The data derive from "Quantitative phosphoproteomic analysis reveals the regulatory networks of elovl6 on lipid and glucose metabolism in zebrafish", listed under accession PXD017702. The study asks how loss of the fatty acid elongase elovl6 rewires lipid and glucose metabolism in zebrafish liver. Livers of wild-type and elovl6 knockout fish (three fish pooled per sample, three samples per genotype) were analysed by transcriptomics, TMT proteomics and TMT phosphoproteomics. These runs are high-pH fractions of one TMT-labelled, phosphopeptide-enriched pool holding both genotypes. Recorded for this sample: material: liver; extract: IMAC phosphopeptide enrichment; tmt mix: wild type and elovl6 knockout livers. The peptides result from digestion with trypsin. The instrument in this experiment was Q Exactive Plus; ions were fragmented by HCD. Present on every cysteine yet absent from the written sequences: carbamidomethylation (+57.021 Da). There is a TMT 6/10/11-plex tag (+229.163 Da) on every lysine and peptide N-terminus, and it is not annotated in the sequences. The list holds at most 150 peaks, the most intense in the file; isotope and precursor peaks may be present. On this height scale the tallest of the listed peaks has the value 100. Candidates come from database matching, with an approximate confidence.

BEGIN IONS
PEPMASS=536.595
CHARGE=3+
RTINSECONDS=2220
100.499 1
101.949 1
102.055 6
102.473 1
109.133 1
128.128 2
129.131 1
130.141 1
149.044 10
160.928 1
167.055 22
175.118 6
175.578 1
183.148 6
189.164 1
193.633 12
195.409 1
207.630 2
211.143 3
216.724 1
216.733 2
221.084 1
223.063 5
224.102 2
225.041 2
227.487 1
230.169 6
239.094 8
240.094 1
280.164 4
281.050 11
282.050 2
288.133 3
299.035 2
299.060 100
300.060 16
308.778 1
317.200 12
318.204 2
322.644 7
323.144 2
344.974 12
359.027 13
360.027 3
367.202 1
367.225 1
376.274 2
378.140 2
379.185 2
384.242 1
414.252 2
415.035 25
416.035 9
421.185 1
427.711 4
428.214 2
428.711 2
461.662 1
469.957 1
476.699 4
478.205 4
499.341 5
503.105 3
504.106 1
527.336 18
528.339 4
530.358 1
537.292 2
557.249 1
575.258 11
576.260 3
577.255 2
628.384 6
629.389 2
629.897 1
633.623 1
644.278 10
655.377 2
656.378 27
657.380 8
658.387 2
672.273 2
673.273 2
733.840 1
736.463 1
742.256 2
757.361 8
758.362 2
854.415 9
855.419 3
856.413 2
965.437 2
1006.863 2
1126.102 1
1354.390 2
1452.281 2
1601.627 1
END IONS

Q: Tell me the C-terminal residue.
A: That is arginine (R).

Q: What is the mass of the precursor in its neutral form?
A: Applying (m/z − 1.00728) × 3 yields 1606.763 Da.

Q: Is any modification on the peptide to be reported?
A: Yes, as follows: phosphorylation on S7.

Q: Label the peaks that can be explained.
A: 175.118 [y1], 421.185 [y3], 478.205 [y4], 575.258 [y5], 288.133 [y5^2], 742.256 [y6], 476.699 [y8^2], 317.200 [b1], 414.252 [b2], 527.336 [b3], 656.378 [b4], 557.249 [y5-H2O], 644.278 [y6-H3PO4], 322.644 [y6-H3PO4^2], 757.361 [y7-H3PO4], 379.185 [y7-H3PO4^2], 854.415 [y8-H3PO4], 427.711 [y8-H3PO4^2], 499.341 [a3], 628.384 [a4], 378.140 [int. PIS(+79.97)], 102.055 [immonium E], 230.169 [whole tag], 128.128 [tag reporter], 129.131 [tag reporter], 130.141 [tag reporter], 318.204 [b1 iso1], 323.144 [y6-H3PO4^2 iso1], 428.214 [y8-H3PO4^2 iso1], 528.339 [b3 iso1], 576.260 [y5 iso1], 629.389 [a4 iso1], 657.380 [b4 iso1], 658.387 [b4 iso2], 758.362 [y7-H3PO4 iso1], 855.419 [y8-H3PO4 iso1]

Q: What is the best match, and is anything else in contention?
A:
#1 SPLEPIS(+79.97)PGMDR (99%)

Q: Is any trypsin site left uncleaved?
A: Zero.

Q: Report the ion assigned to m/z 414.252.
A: That peak, m/z 414.252, is b2: the first 2 residues (SP), charge 1+.

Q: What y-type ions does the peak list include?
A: y1, y3, y4, y5, y6 and y8.